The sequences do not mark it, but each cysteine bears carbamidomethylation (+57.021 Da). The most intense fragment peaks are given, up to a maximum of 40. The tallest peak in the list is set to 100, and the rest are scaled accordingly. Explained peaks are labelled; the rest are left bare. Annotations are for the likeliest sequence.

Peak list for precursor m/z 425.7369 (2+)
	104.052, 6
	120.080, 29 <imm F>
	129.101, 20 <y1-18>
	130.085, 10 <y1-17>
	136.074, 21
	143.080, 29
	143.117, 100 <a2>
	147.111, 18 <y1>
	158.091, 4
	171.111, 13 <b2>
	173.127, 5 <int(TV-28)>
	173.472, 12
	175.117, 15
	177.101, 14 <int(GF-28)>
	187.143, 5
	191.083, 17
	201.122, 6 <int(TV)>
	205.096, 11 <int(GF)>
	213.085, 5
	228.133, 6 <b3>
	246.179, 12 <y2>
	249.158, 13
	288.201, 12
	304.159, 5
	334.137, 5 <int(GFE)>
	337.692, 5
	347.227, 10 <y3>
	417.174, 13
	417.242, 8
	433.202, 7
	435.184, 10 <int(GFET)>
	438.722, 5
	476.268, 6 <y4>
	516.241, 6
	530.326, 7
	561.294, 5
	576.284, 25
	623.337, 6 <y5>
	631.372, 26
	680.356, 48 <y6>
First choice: GLGFETVK (confidence 99%)
Molecular formula: C39H63N9O12
Precursor error: -0.4 ppm
Share of listed intensity explained: 57%
Cleavages seen: 6 of 7
Precursor neutral mass: 849.459 Da

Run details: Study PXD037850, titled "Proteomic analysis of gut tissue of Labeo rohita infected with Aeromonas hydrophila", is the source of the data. The analysed material came from Labeo rohita. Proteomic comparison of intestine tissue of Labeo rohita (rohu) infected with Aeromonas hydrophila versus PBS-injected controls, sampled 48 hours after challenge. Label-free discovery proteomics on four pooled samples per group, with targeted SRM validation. Sample conditions: material: intestine tissue; treatment: vehicle (PBS injection); time: 48 hours post infection. Peptides were generated by digestion with trypsin. Instrument used: Orbitrap Fusion. Fragmentation used: HCD.